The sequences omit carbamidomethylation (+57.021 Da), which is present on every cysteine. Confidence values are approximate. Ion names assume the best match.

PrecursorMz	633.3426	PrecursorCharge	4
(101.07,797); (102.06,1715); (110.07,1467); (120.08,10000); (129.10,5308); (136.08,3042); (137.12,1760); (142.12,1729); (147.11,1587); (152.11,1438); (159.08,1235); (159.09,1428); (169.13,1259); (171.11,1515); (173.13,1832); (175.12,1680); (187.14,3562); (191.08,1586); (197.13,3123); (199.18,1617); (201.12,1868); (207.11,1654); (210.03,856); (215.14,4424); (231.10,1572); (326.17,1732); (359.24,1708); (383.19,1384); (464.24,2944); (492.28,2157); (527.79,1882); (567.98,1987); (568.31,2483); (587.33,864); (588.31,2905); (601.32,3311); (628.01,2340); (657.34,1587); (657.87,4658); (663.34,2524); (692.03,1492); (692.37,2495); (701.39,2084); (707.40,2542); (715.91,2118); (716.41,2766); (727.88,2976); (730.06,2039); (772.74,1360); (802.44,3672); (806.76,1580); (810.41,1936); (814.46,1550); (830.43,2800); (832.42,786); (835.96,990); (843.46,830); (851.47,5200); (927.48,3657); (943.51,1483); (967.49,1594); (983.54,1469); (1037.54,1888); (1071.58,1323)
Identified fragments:
immonium Q 101.07
immonium E 102.06
immonium Y 136.08
y1 175.12
a2 187.14
b2-H2O 197.13
b2 215.14
b3-H2O 326.17
y3 359.24
b10++ 527.79
y14+++ 567.98
y14+++ iso1 568.31
y5 588.31
y18+++ 692.03
y6 701.39
y20+++ 772.74
y7 814.46
y14++ 851.47
y8 943.51
y18++ 1037.54
y9 1071.58
Candidate sequences:
1. LTELGTVDPKNKYQELINDIAR [confident]
Elemental formula: C111H184N30O37
Calculated mass: 2529.3439 Da
Precursor error: -1.0 ppm
Bond coverage: 11 of 21
Source protein: Ras GTPase-activating-like protein IQGAP1 (IQGAP1, P46940)
Residues: 1466-1487
Species: Homo sapiens
Measured neutral mass: 2529.341 Da

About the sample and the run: Sample: Homo sapiens. Sample conditions: material: UPS1 protein standard spike-in; dose: 600 fmol UPS1; method: Q Exactive shotgun LC-MS/MS. The proteins had been digested by trypsin. These are HCD spectra.